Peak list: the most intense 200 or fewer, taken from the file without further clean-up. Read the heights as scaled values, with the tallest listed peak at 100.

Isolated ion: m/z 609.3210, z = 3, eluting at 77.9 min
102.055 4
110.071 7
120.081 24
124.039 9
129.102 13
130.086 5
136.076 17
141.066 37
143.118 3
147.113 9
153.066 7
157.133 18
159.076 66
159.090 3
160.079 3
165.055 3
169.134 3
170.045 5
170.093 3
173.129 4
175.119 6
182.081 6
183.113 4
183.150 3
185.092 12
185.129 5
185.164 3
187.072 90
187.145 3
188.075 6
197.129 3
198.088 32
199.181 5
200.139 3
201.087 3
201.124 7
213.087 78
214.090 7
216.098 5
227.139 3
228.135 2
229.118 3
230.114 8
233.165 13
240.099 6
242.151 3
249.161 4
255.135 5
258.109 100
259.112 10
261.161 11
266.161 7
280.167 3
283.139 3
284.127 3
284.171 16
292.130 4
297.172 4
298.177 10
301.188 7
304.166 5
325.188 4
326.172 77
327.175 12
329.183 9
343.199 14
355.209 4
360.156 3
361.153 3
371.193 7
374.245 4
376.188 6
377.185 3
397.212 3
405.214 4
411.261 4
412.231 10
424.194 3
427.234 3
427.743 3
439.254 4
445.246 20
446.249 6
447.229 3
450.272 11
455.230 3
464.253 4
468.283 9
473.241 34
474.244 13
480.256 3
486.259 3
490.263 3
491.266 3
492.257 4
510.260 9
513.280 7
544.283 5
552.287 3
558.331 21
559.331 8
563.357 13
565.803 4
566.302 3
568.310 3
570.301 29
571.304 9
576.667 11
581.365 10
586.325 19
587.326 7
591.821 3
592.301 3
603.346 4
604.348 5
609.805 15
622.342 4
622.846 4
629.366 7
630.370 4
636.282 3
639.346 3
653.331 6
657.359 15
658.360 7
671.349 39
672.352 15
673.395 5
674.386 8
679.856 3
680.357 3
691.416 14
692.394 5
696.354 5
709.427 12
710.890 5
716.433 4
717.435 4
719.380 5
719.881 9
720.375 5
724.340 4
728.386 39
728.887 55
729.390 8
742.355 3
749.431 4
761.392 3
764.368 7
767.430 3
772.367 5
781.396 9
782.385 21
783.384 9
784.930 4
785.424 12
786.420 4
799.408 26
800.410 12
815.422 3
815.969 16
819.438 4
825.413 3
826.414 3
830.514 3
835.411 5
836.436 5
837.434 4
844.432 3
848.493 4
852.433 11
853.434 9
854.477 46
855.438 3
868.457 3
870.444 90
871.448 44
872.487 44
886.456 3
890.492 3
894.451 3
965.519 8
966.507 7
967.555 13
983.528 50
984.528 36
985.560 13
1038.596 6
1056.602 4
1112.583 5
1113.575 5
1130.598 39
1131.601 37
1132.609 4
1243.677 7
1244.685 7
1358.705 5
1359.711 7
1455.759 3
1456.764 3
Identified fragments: 147.113 [y1+ +K]; 284.171 [y2+ +H]; 355.209 [y3+ +A]; 412.231 [y4+ +G]; 513.280 [y5+ +T]; 570.301 [y6+ +G]; 671.349 [y7+ +T]; 799.408 [y8+ +Q]; 870.444 [y9+ +A]; 983.528 [y10+ +L]; 1130.598 [y11+ +F]; 565.803 [y11++]; 1243.677 [y12+ +I]; 622.342 [y12++]; 1358.705 [y13+ +D]; 679.856 [y13++]; 1455.759 [y14+ +P]; 728.386 [y14++]; 784.930 [y15++ +L]; 187.072 [b2+ +GE]; 258.109 [b3+ +A]; 371.193 [b4+ +L]; 696.354 [b7+ +PDI]; 129.102 [y1-H2O+]; 130.086 [y1-NH3+]; 266.161 [y2-H2O+]; 552.287 [y6-H2O+]; 781.396 [y8-H2O+]; 782.385 [y8-NH3+]; 852.433 [y9-H2O+]; 965.519 [y10-H2O+]; 966.507 [y10-NH3+]; 1112.583 [y11-H2O+]; 1113.575 [y11-NH3+]; 719.380 [y14-H2O++]; 240.099 [b3-H2O+]; 825.413 [b8-H2O+]; 159.076 [a2+]; 230.114 [a3+]; 343.199 [a4+]; 157.133 [AL-CO internal]; 185.092 [PD-CO internal]; 185.129 [AL internal]; 198.088 [GTG-H2O internal]; 201.087 [EA internal]; 201.124 [DI-CO internal]; 213.087 [PD internal]; 216.098 [GTG internal]; 229.118 [DI internal]; 233.165 [IF-CO internal]; 261.161 [IF internal]; 326.172 [LPD internal]; 374.245 [IFL internal]; 376.188 [DIF internal]; 397.212 [ALPD internal]; 439.254 [LPDI internal]; 473.241 [PDIF internal]; 586.325 [PDIFL internal]; 657.359 [PDIFLA internal]; 102.055 [imm. E]; 110.071 [imm. H]; 120.081 [imm. F]; 160.079 [a2+ isotope]; 188.075 [b2+ isotope]; 214.090 [PD internal isotope]; 259.112 [b3+ isotope]; 327.175 [LPD internal isotope]; 474.244 [PDIF internal isotope]; 566.302 [y11++ isotope]; 571.304 [y6+ isotope]; 587.326 [PDIFL internal isotope]; 622.846 [y12++ isotope]; 658.360 [PDIFLA internal isotope]; 672.352 [y7+ isotope]; 680.357 [y13++ isotope]; 728.887 [y14++ isotope]; 729.390 [y14++ 2nd isotope]; 783.384 [y8-NH3+ isotope]; 800.410 [y8+ isotope]; 826.414 [b8-H2O+ isotope]; 853.434 [y9-H2O+ isotope]; 871.448 [y9+ isotope]; 984.528 [y10+ isotope]; 1131.601 [y11+ isotope]; 1132.609 [y11+ 2nd isotope]; 1244.685 [y12+ isotope]; 1359.711 [y13+ isotope]; 1456.764 [y14+ isotope]
Likeliest peptide: GEALPDIFLAQTGTGAHK
Certainty: 99%
Other candidates: nothing close
PTMs: none; Intensity explained: 67%; Bond coverage: 16 of 17; Protein: Smr domain-containing protein (KIW84_042401, A0A9D4XCW5); Species: Pisum sativum

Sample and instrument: Taxonomy: Lathyrus oleraceus. Protease: trypsin. For these measurements the instrument was Orbitrap Eclipse.